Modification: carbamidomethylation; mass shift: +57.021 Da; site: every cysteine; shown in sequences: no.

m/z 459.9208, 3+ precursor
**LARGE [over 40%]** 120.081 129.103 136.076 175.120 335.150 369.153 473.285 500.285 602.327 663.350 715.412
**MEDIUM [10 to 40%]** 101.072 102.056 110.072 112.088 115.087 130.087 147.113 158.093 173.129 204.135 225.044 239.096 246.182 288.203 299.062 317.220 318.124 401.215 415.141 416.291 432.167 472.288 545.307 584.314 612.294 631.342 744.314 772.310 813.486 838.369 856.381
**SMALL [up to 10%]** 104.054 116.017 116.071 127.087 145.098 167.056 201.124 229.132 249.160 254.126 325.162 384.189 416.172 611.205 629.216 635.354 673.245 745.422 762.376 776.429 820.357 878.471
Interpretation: KGSQVYIEGQLR [secure]
Modifications: none | Formula: C60H100N18O19 | Explained intensity: 45% | Bond coverage: 7 of 11 | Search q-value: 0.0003 | Order not fixed by the main ion series: K1-Q4, G9-Q10
Fragment matches: y1 = 175.120; y2 = 288.203; y4 = 473.285; y5 = 602.327; y6 = 715.412; y7 = 878.471; b4 = 401.215; b5 = 500.285; b6 = 663.350; b7 = 776.429; y1-NH3 = 158.093; y5-H2O = 584.314; b4-NH3 = 384.189; a5 = 472.288; a6 = 635.354; immonium Q = 101.072; immonium E = 102.056; immonium R-NH3 = 112.088; immonium Y = 136.076

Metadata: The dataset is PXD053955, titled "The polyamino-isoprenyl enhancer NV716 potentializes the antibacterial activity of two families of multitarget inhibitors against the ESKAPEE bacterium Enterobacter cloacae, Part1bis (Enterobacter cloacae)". Sample species: Enterobacter cloacae. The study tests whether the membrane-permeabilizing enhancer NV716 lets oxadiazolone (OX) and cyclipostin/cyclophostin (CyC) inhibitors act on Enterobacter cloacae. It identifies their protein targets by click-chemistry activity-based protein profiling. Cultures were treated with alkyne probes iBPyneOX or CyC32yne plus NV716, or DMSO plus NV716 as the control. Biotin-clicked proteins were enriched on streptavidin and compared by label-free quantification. The sample: strain: ATCC 23355; material: cell lysate; extract: streptavidin enrichment of click-labelled proteins. Proteins were subjected to digestion with trypsin. Mass spectrometer used: Q Exactive Plus. Processing: isotope clusters collapsed and converted to charge 1; other peaks left as measured.